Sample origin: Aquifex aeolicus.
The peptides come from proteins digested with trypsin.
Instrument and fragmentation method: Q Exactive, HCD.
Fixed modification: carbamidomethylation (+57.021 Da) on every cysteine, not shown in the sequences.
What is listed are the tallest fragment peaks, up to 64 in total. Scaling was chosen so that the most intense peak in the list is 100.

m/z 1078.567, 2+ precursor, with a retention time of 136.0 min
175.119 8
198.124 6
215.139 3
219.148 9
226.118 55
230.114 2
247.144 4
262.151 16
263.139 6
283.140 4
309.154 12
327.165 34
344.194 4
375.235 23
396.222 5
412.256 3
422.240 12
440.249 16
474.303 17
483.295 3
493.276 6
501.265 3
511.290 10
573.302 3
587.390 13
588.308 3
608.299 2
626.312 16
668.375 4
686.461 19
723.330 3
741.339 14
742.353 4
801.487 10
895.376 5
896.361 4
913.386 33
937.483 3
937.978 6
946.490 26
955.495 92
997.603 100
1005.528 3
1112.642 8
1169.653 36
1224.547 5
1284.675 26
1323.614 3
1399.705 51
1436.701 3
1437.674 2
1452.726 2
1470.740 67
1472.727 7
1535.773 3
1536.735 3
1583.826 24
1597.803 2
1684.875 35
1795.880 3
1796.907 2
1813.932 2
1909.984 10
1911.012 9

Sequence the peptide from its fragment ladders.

Precursor m/z 1078.567 at 2+ works out to 2155.119 Da neutral mass.

Here is the y series, read from the C-terminus and starting from water plus a proton (19.018):
y1 175.119: +156.101 = R
y2 262.151: +87.032 = S
y3 375.235: +113.084 = L/I
y4 474.303: +99.068 = V
y5 587.390: +113.087 = L/I
y6 686.461: +99.071 = V
y7 801.487: +115.026 = D
y9 997.603: +196.116 = maybe P + V; order not shown
y11 1169.653: +172.050 = maybe D + G; order not shown
y12 1284.675: +115.022 = D
y13 1399.705: +115.030 = D
y14 1470.740: +71.035 = A
y15 1583.826: +113.086 = L/I
y16 1684.875: +101.049 = T
y18 1909.984: +225.109 = maybe P + Q; order not shown
From: last y ion; to: whole peptide (MH+); difference: 246.14 = maybe F + V; order not shown

b ladder as read from the N-terminus, with a proton (1.007) as the base:
b2 247.144: +246.137 = maybe F + V; order not shown
b3 344.194: +97.050 = P
b5 573.302: +229.108 = maybe Q + T; order not shown

Given the precursor mass, the b ion at 344.194 and the y ion at 1684.875 break bonds that are 128.07 apart: Q

Partial sequence: <246.137>PQTLADD<172.050><196.116>DVLVLSR. Mass does not tell L from I, so L stands for either.

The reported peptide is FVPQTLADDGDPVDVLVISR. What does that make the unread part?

Gap 246.137 -> FV (246.137)
Gap 172.050 -> GD (172.048)
Gap 196.116 -> PV (196.121)
The whole peptide comes to 2155.116 Da, against 2155.119 measured.

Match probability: 0.99
Peak identities: 175.119 y1 | 198.124 internal PQ-CO | 215.139 internal TL | 219.148 a2 | 226.118 internal PQ | 230.114 internal QT | 247.144 b2 | 262.151 y2 | 309.154 internal PQT-H2O | 327.165 internal PQT | 344.194 b3 | 375.235 y3 | 440.249 internal PQTL | 474.303 y4 | 511.290 internal PQTLA | 573.302 b5 | 587.390 y5 | 626.312 internal PQTLAD | 668.375 b6-H2O | 686.461 y6 | 801.487 y7 | 946.490 y18-H2O++ | 955.495 y18++ | 997.603 y9 | 1169.653 y11 | 1284.675 y12 | 1399.705 y13 | 1452.726 y14-H2O | 1470.740 y14 | 1583.826 y15 | 1684.875 y16 | 1909.984 y18